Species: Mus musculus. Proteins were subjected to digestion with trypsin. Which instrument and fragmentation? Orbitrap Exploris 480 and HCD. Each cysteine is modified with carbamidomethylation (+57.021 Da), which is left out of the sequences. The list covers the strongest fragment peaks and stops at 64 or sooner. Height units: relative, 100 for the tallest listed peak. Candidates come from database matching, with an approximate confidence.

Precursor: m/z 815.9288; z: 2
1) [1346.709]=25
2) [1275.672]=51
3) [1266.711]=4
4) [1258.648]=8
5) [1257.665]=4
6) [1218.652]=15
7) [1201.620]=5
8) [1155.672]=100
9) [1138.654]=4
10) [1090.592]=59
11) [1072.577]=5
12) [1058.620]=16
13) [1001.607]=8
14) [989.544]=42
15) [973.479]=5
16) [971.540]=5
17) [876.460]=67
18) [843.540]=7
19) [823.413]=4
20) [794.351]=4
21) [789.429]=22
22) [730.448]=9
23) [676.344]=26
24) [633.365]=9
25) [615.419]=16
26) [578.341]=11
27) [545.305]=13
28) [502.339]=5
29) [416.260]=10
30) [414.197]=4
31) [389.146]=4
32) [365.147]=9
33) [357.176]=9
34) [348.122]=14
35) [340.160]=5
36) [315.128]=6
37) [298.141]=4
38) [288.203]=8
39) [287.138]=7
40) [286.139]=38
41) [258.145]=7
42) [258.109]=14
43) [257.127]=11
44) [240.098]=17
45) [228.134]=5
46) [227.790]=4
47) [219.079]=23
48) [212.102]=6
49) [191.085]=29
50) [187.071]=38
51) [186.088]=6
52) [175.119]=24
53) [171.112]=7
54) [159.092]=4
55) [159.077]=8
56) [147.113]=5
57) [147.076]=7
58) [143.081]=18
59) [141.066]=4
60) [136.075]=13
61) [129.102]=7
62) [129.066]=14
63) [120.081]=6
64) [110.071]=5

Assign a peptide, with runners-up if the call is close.
SMEQPGGTLDLTLIR, probability 0.99

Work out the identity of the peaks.
175.119 is y1, 191.085 is a2, 212.102 is internal-PGG, 219.079 is b2, 288.203 is y2, 340.160 is internal-QPGG, 348.122 is b3, 502.339 is y4, 578.341 is y11++, 615.419 is y5, 633.365 is y12-H2O++, 730.448 is y6, 1001.607 is y9, 1058.620 is y10, 1138.654 is y11-NH3, 1155.672 is y11, 1266.711 is y12-NH3

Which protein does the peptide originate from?
Transcription intermediary factor 1-beta (Trim28, Q62318), residues 730 to 744.

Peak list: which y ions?
y1, y2, y4, y5, y6, y9, y10 and y11.